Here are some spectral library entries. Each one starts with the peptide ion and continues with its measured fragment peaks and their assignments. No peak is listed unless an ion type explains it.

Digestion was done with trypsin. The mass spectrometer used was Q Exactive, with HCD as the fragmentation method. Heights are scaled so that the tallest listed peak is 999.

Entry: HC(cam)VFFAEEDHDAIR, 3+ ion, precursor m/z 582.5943
#1 102.06; 152 "imm. E"
#2 110.07; 999 "imm. H"
#3 120.08; 389 "imm. F"
#4 175.12; 158 "y(1)"
#5 232.11; 187 "int. C(cam)V-CO"
#6 260.11; 133 "int. C(cam)V"
#7 298.10; 221 "b(2)"
#8 306.17; 130 "y(5)²⁺"
#9 359.24; 138 "y(3)"
#10 397.16; 71 "b(3)"
#11 474.27; 169 "y(4)"
#12 544.24; 141 "b(4)"
#13 611.33; 176 "y(5)"
#14 691.30; 100 "b(5)"
#15 726.35; 129 "y(6)"
#16 855.39; 145 "y(7)"
#17 984.44; 124 "y(8)"
#18 1055.48; 145 "y(9)"
#19 1202.55; 92 "y(10)"
P(correct): 99%

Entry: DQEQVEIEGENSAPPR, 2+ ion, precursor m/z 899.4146
#1 175.12; 134 "y(1)"
#2 227.07; 127 "b(2)-NH3"
#3 240.10; 112 "int. QE-H2O"
#4 243.13; 104 "int. EI"
#5 244.09; 608 "b(2)"
#6 258.11; 222 "int. QE"
#7 356.11; 54 "b(3)-NH3"
#8 357.18; 138 "int. EQV"
#9 369.22; 999 "y(3)"
#10 373.14; 301 "b(3)"
#11 484.17; 118 "b(4)-NH3"
#12 501.19; 411 "b(4)"
#13 583.24; 55 "b(5)-NH3"
#14 600.26; 266 "b(5)"
#15 641.34; 184 "y(6)"
#16 729.31; 182 "b(6)"
#17 770.37; 93 "y(7)"
#18 827.40; 604 "y(8)"
#19 956.45; 806 "y(9)"
#20 1069.53; 562 "y(10)"
#21 1180.56; 103 "y(11)-H2O"
#22 1198.57; 993 "y(11)"
#23 1297.64; 476 "y(12)"
#24 1554.73; 136 "y(14)"
P(correct): 99%

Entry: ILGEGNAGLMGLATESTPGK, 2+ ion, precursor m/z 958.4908
#1 147.11; 129 "y(1)"
#2 199.18; 340 "a(2)"
#3 227.18; 247 "b(2)"
#4 284.20; 137 "b(3)"
#5 301.19; 999 "y(3)"
#6 402.24; 165 "y(4)"
#7 489.27; 124 "y(5)"
#8 695.35; 214 "b(8)-NH3"
#9 719.35; 193 "y(7)"
#10 790.40; 407 "y(8)"
#11 808.41; 123 "b(9)-NH3"
#12 949.98; 245 "parent-NH3²⁺"
#13 1091.54; 560 "y(11)"
#14 1204.62; 169 "y(12)"
#15 1261.65; 675 "y(13)"
#16 1332.67; 238 "y(14)"
#17 1503.73; 172 "y(16)"
#18 1689.79; 148 "y(18)"
P(correct): 99%

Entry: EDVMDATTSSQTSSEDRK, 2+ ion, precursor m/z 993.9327
#1 227.07; 70 "b(2)-H2O"
#2 245.08; 688 "b(2)"
#3 303.21; 469 "y(2)"
#4 318.11; 121 "int. MDA"
#5 326.14; 185 "b(3)-H2O"
#6 344.15; 784 "b(3)"
#7 346.14; 159 "int. DVM"
#8 418.24; 169 "y(3)"
#9 572.20; 197 "b(5)-H2O"
#10 590.21; 277 "b(5)"
#11 634.32; 201 "y(5)"
#12 643.24; 116 "b(6)-H2O"
#13 661.25; 201 "b(6)"
#14 663.81; 68 "y(12)²⁺"
#15 699.33; 305 "y(13)²⁺"
#16 721.35; 294 "y(6)"
#17 744.29; 167 "b(7)-H2O"
#18 756.84; 251 "y(14)²⁺"
#19 845.34; 149 "b(8)-H2O"
#20 871.90; 437 "y(16)²⁺"
#21 929.41; 119 "y(17)²⁺"
#22 950.46; 271 "y(8)"
#23 984.93; 813 "parent-H2O²⁺"
#24 1037.49; 452 "y(9)"
#25 1124.52; 698 "y(10)"
#26 1225.57; 961 "y(11)"
#27 1326.62; 999 "y(12)"
#28 1397.66; 536 "y(13)"
#29 1512.68; 679 "y(14)"
#30 1643.73; 280 "y(15)"
P(correct): 99%

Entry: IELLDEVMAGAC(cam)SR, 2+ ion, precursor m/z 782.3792
#1 175.12; 145 "y(1)"
#2 199.18; 92 "int. LL-CO"
#3 201.12; 68 "int. LD-CO"
#4 215.14; 278 "a(2)"
#5 227.18; 71 "int. LL"
#6 229.12; 86 "int. LD"
#7 243.13; 999 "b(2)"
#8 342.20; 109 "int. LLD"
#9 344.15; 73 "int. DEV"
#10 356.22; 448 "b(3)"
#11 358.16; 93 "int. LDE"
#12 422.18; 72 "y(3)"
#13 471.25; 104 "int. ELLD"
#14 550.24; 390 "y(5)"
#15 621.28; 480 "y(6)"
#16 752.32; 803 "y(7)"
#17 851.39; 462 "y(8)"
#18 980.43; 322 "y(9)"
#19 1095.46; 809 "y(10)"
#20 1208.54; 381 "y(11)"
#21 1321.63; 222 "y(12)"
P(correct): 99%